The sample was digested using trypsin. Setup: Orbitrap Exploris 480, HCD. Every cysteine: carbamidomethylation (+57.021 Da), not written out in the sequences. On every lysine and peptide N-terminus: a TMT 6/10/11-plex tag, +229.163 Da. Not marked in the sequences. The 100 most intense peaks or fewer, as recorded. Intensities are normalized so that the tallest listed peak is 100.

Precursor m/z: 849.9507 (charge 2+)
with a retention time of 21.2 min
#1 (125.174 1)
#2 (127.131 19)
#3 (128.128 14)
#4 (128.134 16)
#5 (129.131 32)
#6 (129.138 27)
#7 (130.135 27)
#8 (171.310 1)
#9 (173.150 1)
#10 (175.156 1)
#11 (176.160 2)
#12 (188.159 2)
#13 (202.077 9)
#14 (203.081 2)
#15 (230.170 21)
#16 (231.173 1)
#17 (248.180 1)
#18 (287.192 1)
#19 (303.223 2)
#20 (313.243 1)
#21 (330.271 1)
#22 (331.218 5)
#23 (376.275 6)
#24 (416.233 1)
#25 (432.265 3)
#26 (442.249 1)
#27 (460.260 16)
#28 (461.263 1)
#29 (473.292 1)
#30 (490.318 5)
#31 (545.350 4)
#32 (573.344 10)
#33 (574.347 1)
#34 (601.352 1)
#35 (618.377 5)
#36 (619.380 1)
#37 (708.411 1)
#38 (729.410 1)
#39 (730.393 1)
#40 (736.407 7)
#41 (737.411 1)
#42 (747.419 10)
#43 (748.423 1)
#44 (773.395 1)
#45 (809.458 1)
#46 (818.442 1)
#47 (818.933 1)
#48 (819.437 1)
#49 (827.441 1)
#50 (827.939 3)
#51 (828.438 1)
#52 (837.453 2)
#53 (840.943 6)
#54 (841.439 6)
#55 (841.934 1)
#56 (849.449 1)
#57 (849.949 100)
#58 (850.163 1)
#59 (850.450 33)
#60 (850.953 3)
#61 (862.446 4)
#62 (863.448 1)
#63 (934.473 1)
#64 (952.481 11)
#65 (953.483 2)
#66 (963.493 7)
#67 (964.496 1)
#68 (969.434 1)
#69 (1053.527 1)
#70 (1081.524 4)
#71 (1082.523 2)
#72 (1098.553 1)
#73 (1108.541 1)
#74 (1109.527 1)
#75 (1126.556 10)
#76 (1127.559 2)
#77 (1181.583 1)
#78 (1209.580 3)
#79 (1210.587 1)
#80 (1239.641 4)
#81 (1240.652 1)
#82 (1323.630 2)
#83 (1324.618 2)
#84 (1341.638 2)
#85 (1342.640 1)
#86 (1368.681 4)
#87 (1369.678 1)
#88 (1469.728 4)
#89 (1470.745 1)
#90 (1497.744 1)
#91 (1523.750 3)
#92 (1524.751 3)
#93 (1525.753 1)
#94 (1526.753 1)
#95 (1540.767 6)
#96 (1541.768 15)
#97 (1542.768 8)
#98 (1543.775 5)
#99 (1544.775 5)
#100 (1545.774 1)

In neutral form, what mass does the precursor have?
Evaluating 2 × (m/z − 1.00728) gives 1697.887 Da.

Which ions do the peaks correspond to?
y1: 376.28
y2: 490.32
y3: 618.38
y4: 747.42
y5: 862.45
y6: 963.49
y7: 1126.56
y8: 1239.64
y9: 1368.68
b1: 331.22
b2: 460.26
b3: 573.34
b4: 736.41
b5: 837.45
b6: 952.48
b7: 1081.52
b8: 1209.58
b9: 1323.63
y2-NH3: 473.29
y3-NH3: 601.35
y4-H2O: 729.41
y4-NH3: 730.39
y7-H2O: 1108.54
y7-NH3: 1109.53
b2-H2O: 442.25
b5-H2O: 819.44
b6-H2O: 934.47
a1: 303.22
a2: 432.27
a3: 545.35
a4: 708.41
a5: 809.46
a7: 1053.53
a8: 1181.58
prec-H2O²⁺: 840.94
prec²⁺: 849.95
intact tag: 230.17
reporter ion: 127.13
reporter ion: 128.13
reporter ion: 128.13
reporter ion: 129.13
reporter ion: 129.14
reporter ion: 130.14
intact tag isotope: 231.17
b2 isotope: 461.26
b3 isotope: 574.35
y3 isotope: 619.38
b4 isotope: 737.41
y4 isotope: 748.42
prec-H2O²⁺ isotope: 841.44
prec-H2O²⁺ 2nd isotope: 841.93
prec²⁺ isotope: 850.45
prec²⁺ 2nd isotope: 850.95
y5 isotope: 863.45
b6 isotope: 953.48
y6 isotope: 964.50
b7 isotope: 1082.52
y7 isotope: 1127.56
b8 isotope: 1210.59
y8 isotope: 1240.65
y9 isotope: 1369.68

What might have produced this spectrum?
TEIYTDEQNK - almost certain, 99%

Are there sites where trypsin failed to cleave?
Missed cleavages: none.

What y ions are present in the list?
y1, y2, y3, y4, y5, y6, y7, y8 and y9.